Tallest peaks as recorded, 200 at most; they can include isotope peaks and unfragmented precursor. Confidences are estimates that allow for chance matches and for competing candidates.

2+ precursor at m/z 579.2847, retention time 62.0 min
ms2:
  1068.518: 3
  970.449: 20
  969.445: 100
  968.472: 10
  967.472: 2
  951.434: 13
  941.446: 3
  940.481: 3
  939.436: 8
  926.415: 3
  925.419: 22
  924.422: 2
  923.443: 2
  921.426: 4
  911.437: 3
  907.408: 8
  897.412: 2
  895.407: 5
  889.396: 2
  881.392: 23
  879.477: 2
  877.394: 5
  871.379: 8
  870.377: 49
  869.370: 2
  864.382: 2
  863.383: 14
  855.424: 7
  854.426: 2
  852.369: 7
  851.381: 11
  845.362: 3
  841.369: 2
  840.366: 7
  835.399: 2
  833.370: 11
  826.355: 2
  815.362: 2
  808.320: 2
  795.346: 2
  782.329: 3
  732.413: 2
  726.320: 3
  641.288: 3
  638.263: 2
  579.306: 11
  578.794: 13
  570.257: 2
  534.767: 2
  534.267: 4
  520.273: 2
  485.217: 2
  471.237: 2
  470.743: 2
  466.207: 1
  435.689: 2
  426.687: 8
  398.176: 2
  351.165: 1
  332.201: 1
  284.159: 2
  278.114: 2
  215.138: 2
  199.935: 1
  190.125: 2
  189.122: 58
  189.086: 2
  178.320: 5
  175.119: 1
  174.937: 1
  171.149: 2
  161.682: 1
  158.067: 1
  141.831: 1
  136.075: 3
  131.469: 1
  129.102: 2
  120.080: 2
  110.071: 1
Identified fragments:
189.086  b2
189.122  y2
190.125  y2 13C
215.138  internal TI
284.159  b3-H2O
726.320  b7
795.346  b8-H2O
852.369  b9-H2O
870.377  b9
871.379  b9 13C
941.446  a10
951.434  b10-H2O
969.445  b10
970.449  b10 13C
1068.518  b11
Likeliest peptide: STITIADSGVVA with an aluminium ion in place of three protons (+23.958 Da); the site is not settled (possible)

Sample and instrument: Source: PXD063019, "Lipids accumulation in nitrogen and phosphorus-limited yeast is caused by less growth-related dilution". The study covers Yarrowia lipolytica and Rhodotorula toruloides. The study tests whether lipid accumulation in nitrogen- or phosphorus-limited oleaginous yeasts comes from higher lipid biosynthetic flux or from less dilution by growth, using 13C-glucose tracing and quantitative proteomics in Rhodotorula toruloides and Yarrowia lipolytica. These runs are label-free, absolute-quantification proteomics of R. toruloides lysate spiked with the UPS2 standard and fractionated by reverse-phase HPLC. Sample details: strain: IFO0880; material: cells; method: label-free data-dependent acquisition, Orbitrap Fusion Lumos. Proteolysis: trypsin. The technique used to fragment the peptides was HCD.